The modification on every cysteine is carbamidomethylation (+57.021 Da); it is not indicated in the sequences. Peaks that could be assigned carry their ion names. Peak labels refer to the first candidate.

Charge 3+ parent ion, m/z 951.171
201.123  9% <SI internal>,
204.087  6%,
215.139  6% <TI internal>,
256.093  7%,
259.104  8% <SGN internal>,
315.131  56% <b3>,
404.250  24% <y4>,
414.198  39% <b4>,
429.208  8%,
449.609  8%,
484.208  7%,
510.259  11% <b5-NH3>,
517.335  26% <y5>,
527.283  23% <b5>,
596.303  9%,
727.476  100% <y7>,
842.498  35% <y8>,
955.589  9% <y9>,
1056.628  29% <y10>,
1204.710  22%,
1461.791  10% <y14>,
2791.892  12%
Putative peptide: NAEVLYSIESGNIGNSFTIDPILGSIK [very likely, 90%]
Modifications: none; Elemental formula: C127H203N31O43; Share of listed intensity explained: 83%; Backbone bonds with an ion: 10 of 26; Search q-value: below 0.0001; Neutral mass: 2850.491 Da; Order not fixed by the main ion series: N1-E3, Y6-I13, G14-F17, P21-I22, G24-K27

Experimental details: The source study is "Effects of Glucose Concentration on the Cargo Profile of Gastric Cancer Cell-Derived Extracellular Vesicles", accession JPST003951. This sample is of Mus musculus origin. Experimental condition: strain: GAN-KP gastric cancer cells; material: extracellular vesicles from conditioned medium. The protein sample was treated with trypsin for digestion. MS used: Q Exactive.